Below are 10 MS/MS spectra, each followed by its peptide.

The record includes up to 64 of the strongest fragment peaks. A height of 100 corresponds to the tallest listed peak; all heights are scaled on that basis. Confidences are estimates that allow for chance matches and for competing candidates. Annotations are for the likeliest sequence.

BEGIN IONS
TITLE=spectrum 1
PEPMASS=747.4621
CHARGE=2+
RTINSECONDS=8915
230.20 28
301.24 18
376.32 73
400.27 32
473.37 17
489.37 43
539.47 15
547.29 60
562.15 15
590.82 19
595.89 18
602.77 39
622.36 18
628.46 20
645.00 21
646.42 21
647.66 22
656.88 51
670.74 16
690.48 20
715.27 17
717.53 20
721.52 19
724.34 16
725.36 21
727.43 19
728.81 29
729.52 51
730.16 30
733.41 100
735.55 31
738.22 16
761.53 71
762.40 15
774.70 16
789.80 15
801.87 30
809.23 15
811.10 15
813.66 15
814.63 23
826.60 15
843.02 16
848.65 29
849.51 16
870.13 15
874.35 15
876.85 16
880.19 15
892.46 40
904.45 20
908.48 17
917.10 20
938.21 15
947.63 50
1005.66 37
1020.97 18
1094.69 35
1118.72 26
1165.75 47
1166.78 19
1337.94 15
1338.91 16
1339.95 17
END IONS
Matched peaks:
a1 301.24
y1 376.32
b2 400.27
y2 489.37
b3 547.29
b4-H2O 628.46
b4 646.42
y4 733.41
b5 761.53
b5 iso1 762.40
y5 848.65
y5 iso1 849.51
b6 892.46
y6 947.63
b7 1005.66
y7 1094.69
b8 1118.72
y8 1165.75
y8 iso1 1166.78
Leading candidate: [TMT6plex]-VAFVDMLLK[TMT6plex]
Match probability: 99%
Alternatives: none
Mods: a TMT 6/10/11-plex tag on the N-terminus and a TMT 6/10/11-plex tag on K9 | Explained intensity: 45% | Cleavages seen: 8 of 8 | Measured neutral mass: 1492.910 Da

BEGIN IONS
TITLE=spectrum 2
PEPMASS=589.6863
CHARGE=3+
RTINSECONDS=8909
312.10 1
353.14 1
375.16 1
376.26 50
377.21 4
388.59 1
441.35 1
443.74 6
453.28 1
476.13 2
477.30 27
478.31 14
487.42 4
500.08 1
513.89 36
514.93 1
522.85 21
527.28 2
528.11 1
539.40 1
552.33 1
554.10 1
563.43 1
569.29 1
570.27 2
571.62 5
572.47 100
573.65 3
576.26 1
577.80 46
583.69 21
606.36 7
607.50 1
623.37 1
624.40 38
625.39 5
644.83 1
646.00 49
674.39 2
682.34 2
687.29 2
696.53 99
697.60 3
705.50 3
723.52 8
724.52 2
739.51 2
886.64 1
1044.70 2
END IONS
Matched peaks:
y1 376.26
y1 iso1 377.21
b6^2+ 443.74
y2 477.30
b7^2+ 487.42
b8-H2O^2+ 513.89
b8^2+ 522.85
b9^2+ 572.47
parent-H2O^3+ 583.69
y3 624.40
y3 iso1 625.39
b10^2+ 646.00
b11^2+ 696.53
y4-H2O 705.50
y4 723.52
y4 iso1 724.52
b5 739.51
Leading candidate: [TMT6plex]-LPVEAFSAVFTK[TMT6plex]
Match probability: 99%
Alternatives: none
Mods: a TMT 6/10/11-plex tag on the N-terminus and a TMT 6/10/11-plex tag on K12 | Explained intensity: 81% | Cleavages seen: 7 of 11 | Measured neutral mass: 1766.037 Da

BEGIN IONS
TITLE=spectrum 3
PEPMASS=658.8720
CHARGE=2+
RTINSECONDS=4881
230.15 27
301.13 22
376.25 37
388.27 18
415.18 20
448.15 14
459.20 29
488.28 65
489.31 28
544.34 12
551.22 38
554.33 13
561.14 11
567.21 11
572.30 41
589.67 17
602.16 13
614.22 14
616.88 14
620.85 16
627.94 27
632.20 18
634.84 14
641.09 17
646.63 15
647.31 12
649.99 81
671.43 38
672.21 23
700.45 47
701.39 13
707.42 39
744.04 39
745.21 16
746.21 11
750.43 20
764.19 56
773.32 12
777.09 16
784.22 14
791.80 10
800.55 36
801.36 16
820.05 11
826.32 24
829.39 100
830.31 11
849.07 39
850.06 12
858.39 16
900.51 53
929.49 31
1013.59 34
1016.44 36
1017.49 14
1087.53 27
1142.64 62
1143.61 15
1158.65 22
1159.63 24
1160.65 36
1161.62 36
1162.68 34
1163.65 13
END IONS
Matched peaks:
b1 301.13
b2 388.27
b3 459.20
y4 488.28
y4 iso1 489.31
a4 544.34
b4-H2O 554.33
b4 572.30
parent-H2O^2+ 649.99
b5 700.45
b5 iso1 701.39
b6 829.39
b6 iso1 830.31
y7 858.39
b7 900.51
y8 929.49
b8 1013.59
y9 1016.44
y9 iso1 1017.49
b9 1142.64
b9 iso1 1143.61
Leading candidate: [TMT6plex]-ASALQEALER
Match probability: 99%
Alternatives: none
Mods: a TMT 6/10/11-plex tag on the N-terminus | Explained intensity: 44% | Cleavages seen: 9 of 9 | Measured neutral mass: 1315.729 Da

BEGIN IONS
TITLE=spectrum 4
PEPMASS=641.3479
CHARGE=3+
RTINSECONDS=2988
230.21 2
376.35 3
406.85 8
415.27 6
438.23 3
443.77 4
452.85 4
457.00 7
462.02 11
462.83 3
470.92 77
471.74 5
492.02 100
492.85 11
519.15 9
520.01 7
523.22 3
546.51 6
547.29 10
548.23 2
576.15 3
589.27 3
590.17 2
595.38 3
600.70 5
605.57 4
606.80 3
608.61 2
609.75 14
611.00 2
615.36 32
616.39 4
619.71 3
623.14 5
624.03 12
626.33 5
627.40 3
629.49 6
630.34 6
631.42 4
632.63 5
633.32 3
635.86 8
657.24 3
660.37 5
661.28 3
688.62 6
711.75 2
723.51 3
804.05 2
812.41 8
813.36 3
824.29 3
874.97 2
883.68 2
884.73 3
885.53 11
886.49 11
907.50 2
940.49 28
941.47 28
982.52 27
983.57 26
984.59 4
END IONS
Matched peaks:
b6^2+ 406.85
b2 438.23
b7^2+ 470.92
y9^2+ 492.02
b8^2+ 519.15
y5 547.29
y5 iso1 548.23
b4 626.33
y6 660.37
b6 812.41
b6 iso1 813.36
y8 885.53
b7 940.49
y9 982.52
Leading candidate: [TMT6plex]-AHSTGEQPPQLSLATR
Match probability: 99%
Alternatives: none
Mods: a TMT 6/10/11-plex tag on the N-terminus | Explained intensity: 49% | Cleavages seen: 7 of 15 | Measured neutral mass: 1921.022 Da

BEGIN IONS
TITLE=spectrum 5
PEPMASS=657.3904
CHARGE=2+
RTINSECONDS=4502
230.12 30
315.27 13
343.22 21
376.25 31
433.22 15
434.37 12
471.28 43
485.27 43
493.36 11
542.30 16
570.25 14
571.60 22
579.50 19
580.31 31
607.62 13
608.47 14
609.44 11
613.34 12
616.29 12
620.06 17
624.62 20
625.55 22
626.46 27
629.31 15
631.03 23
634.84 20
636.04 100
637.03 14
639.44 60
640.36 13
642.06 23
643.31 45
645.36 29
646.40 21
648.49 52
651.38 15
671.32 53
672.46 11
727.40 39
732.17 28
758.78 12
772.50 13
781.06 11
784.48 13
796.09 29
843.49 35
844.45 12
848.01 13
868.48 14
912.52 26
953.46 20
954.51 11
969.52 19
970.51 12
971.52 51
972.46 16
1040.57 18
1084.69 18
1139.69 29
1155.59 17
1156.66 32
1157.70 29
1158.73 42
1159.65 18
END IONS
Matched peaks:
a1 315.27
b1 343.22
b2 471.28
b3 542.30
y6 643.31
parent-H2O^2+ 648.49
b4 671.32
b4 iso1 672.46
y7 772.50
b5 784.48
y8 843.49
y8 iso1 844.45
b6 912.52
y9-H2O 953.46
b7 969.52
b7 iso1 970.51
y9 971.52
y9 iso1 972.46
b8 1040.57
b9 1139.69
Leading candidate: [TMT6plex]-LQAELQGAVR
Match probability: 99%
Alternatives: none
Mods: a TMT 6/10/11-plex tag on the N-terminus | Explained intensity: 34% | Cleavages seen: 9 of 9 | Measured neutral mass: 1312.766 Da

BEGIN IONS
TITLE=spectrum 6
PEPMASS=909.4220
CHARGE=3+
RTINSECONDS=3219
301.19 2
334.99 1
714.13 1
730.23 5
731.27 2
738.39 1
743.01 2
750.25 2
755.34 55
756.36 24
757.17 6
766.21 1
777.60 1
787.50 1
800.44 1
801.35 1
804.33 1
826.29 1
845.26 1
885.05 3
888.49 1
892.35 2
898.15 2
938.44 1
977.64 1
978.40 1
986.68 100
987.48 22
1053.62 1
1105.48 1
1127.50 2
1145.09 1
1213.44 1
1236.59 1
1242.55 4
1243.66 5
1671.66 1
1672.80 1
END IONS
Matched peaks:
b1 301.19
y7 755.34
y7 iso1 756.36
b17^2+ 986.68
b9 1242.55
Leading candidate: [TMT6plex]-APQEVEEDDGRSGAGEDPPMPASR
Match probability: 90%
Alternatives: none
Mods: a TMT 6/10/11-plex tag on the N-terminus | Explained intensity: 70% | Cleavages seen: 3 of 23 | Measured neutral mass: 2725.244 Da

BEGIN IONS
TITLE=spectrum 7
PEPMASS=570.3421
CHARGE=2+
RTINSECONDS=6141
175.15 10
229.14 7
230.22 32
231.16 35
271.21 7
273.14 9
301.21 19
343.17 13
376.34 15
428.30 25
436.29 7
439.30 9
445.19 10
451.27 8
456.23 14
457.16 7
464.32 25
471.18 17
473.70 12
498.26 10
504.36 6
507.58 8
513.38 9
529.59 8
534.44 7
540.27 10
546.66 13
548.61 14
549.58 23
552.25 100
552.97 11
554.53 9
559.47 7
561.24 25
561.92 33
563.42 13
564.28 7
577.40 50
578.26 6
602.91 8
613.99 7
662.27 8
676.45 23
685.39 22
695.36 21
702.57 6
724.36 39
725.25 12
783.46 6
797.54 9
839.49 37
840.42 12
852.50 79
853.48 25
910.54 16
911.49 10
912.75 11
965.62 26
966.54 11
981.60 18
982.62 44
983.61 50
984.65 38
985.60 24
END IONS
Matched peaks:
y1 175.15
y2-NH3 271.21
a1 273.14
b1 301.21
a2 436.29
b2 464.32
b3-H2O 559.47
parent-H2O^2+ 561.24
y4 563.42
b3 577.40
b3 iso1 578.26
y5 676.45
b4 724.36
b4 iso1 725.25
y6 839.49
y6 iso1 840.42
b5 852.50
b5 iso1 853.48
b6 965.62
b6 iso1 966.54
Leading candidate: [TMT6plex]-AYLFQLR
Match probability: 99%
Alternatives: none
Mods: a TMT 6/10/11-plex tag on the N-terminus | Explained intensity: 36% | Cleavages seen: 6 of 6 | Measured neutral mass: 1138.670 Da

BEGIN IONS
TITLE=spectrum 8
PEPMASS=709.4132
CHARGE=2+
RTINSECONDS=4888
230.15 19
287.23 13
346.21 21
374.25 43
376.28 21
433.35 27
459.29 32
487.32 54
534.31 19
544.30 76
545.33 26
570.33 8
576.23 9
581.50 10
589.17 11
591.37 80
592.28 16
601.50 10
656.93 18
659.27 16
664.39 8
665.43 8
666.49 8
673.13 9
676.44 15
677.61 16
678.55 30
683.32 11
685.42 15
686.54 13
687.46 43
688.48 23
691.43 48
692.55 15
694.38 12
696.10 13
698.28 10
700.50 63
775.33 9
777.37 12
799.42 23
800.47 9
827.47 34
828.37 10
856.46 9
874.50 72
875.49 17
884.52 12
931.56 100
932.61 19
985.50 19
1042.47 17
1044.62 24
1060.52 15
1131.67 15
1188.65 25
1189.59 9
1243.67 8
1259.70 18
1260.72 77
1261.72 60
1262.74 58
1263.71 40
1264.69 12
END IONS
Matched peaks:
b1 287.23
a2 346.21
b2 374.25
y1 376.28
y2 433.35
a3 459.29
b3 487.32
y3 534.31
b4 544.30
b4 iso1 545.33
y4 591.37
y4 iso1 592.28
parent-H2O^2+ 700.50
y5 777.37
b6 827.47
b6 iso1 828.37
y6-H2O or a7 856.46
y6 874.50
y6 iso1 875.49
b7 884.52
y7 931.56
y7 iso1 932.61
b8 985.50
b9 1042.47
y8 1044.62
y9 1131.67
Leading candidate: [TMT6plex]-GSLGPWGTGK[TMT6plex]
Match probability: 99%
Alternatives: none
Mods: a TMT 6/10/11-plex tag on the N-terminus and a TMT 6/10/11-plex tag on K10 | Explained intensity: 53% | Cleavages seen: 9 of 9 | Measured neutral mass: 1416.812 Da

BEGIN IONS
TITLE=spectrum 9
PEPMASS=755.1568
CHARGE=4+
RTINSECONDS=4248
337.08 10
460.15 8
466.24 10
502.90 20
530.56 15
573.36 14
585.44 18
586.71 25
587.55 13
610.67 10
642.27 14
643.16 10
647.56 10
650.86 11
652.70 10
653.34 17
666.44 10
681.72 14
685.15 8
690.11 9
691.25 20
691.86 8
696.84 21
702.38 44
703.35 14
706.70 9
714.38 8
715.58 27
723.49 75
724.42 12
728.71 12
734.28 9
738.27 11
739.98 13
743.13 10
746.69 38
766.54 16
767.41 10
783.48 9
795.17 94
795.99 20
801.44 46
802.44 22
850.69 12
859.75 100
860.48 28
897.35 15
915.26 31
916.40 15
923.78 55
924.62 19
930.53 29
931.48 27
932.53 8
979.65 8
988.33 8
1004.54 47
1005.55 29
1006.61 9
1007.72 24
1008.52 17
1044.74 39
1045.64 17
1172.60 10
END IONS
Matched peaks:
y4 466.24
y9^2+ 502.90
b3 573.36
b4 702.38
b4 iso1 703.35
y6 723.49
y6 iso1 724.42
y11^2+ 738.27
y12^2+ 766.54
b5-H2O 783.48
y13^2+ 795.17
b5 801.44
b5 iso1 802.44
y14^2+ 859.75
y15^2+ 923.78
b6 930.53
y9 1004.54
y9 iso1 1005.55
b14^2+ 1007.72
y17^2+ 1044.74
b8 1172.60
Leading candidate: [TMT6plex]-ETLEVENQQEGGLK[TMT6plex]PLAQEHGPR
Match probability: 99%
Alternatives: none
Mods: a TMT 6/10/11-plex tag on the N-terminus and a TMT 6/10/11-plex tag on K14 | Explained intensity: 53% | Cleavages seen: 12 of 22 | Measured neutral mass: 3016.598 Da

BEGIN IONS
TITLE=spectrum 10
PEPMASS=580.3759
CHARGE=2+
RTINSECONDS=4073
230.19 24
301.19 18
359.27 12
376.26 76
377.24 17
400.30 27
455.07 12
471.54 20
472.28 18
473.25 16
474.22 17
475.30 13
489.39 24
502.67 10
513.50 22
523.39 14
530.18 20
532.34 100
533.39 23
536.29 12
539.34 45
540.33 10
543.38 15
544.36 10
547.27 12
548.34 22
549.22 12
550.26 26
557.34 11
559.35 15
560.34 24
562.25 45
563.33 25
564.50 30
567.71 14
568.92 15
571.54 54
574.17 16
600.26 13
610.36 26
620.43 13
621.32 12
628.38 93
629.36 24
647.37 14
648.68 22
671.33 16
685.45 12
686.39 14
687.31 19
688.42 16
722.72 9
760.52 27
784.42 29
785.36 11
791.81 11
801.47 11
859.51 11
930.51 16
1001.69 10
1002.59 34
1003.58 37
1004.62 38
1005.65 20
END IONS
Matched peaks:
b1 301.19
y1-NH3 359.27
y1 376.26
y1 iso1 377.24
b2 400.30
y2 475.30
b3 513.50
y3 532.34
y3 iso1 533.39
parent-H2O^2+ 571.54
b4-H2O 610.36
b4 628.38
y4 647.37
b5 685.45
y5 760.52
b6 784.42
b6 iso1 785.36
y6 859.51
Leading candidate: [TMT6plex]-AVLDGVK[TMT6plex]
Match probability: 99%
Alternatives: none
Mods: a TMT 6/10/11-plex tag on the N-terminus and a TMT 6/10/11-plex tag on K7 | Explained intensity: 40% | Cleavages seen: 6 of 6 | Measured neutral mass: 1158.737 Da

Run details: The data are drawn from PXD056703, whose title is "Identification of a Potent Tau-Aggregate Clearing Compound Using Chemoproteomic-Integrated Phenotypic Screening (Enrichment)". In terms of species, the sample is from Homo sapiens. The sample: strain: SH-SY5Y; material: cell lysate; extract: streptavidin enrichment of probe-labelled proteins. Cleavage enzyme: trypsin. MS/MS on Orbitrap Fusion Lumos, fragmentation by CID. Expect fragment mass errors of up to 0.5 m/z.